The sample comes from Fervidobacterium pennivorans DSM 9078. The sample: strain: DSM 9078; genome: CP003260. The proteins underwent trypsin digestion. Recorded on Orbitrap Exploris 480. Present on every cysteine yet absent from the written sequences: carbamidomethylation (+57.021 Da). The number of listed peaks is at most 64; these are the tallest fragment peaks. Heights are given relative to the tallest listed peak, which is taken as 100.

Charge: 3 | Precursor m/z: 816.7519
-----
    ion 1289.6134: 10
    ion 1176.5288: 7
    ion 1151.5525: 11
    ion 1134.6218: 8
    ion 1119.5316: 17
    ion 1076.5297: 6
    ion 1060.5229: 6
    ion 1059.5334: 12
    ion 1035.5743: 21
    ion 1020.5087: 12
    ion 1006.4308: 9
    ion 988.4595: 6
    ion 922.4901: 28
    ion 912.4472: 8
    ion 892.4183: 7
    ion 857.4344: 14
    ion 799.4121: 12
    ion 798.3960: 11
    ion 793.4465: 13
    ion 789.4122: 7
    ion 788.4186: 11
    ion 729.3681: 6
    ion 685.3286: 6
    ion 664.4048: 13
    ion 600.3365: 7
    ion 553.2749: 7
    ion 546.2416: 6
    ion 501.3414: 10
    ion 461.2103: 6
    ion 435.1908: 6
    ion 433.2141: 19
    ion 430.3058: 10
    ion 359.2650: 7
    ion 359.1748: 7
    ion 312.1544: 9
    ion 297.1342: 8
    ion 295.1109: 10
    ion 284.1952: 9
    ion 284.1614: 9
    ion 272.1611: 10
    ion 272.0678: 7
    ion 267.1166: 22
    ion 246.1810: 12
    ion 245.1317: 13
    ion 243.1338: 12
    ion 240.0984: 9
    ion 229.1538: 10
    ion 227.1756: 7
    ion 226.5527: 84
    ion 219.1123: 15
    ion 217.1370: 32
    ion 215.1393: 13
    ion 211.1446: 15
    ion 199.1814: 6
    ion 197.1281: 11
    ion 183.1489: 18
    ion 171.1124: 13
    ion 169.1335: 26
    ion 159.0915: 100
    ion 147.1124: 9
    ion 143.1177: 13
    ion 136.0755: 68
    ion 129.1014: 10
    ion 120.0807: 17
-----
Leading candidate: YMPIIFEEGAYVLEEYAAIVK
Match probability: 99%
Modified residues: none | Theoretical neutral mass: 2447.2334 Da | Precursor mass error: +0.2 ppm | Matched intensity: 31% | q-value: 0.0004 | Measured neutral mass: 2447.234 Da
Ions assigned:
120.08  immonium F
129.10  y1-H2O
136.08  immonium Y
147.11  y1
229.15  y2-NH3
246.18  y2
267.12  a2
284.20  internal AIV
295.11  b2
359.27  y3
430.31  y4
435.19  internal EYAA
501.34  y5
600.34  internal PIIFE
664.40  y6
793.45  y7
922.49  y8
1035.57  y9
1151.55  b10